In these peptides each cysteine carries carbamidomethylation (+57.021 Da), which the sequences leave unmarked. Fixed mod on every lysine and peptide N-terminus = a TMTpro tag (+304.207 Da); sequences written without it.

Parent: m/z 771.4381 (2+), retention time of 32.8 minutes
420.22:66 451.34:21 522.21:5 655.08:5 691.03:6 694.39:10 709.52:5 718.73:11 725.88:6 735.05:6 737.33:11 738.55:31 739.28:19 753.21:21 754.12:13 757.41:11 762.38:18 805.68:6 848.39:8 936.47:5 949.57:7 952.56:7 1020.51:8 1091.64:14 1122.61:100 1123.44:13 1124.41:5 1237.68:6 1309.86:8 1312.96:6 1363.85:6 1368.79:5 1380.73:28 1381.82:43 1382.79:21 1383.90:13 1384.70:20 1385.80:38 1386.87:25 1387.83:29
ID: N(+0.98)GIEETAAK
Certainty: 0.99
Molecular formula: C54[13C]14H114N12[15N]4O23 | Theoretical neutral mass: 1540.8594 Da | Cleavages seen: 6 of 8 | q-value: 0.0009 | Residues whose order the peaks leave open: G2-I3
Interpreted peaks:
  451.34 y1 +K
  522.21 y2 +A
  694.39 y4 +TA
  952.56 y6 +EE
  1122.61 y8 +GI
  420.22 b1 +N(+0.98)
  848.39 b5
  949.57 b6 +T
  1020.51 b7 +A
  1091.64 b8 +A
  762.38 precursor-H2O^2
  1123.44 y8 iso1

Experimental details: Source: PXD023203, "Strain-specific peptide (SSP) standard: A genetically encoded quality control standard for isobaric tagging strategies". The sample was obtained from Mus musculus. Mouse liver proteins digested with trypsin, peptides labelled with TMTpro 16-plex, pooled 1:1 across channels, C18 SPE; Orbitrap Eclipse LC-MS with hrMS2, SPS-MS3 or RTS-MS3 acquisition, with or without FAIMS. Conditions of this sample: material: liver; mixed channels: liver from 8 mouse strains (129S1/SvImJ, A/J, C57BL/6J, CAST/EiJ, NOD/ShiLtJ, NZO/HlLtJ, PWK/PhJ, WSB/EiJ). The peptides come from proteins digested with trypsin. The fragmentation method was CID, and the measurements were made on Orbitrap Eclipse. Expect fragment mass errors of up to 0.5 m/z.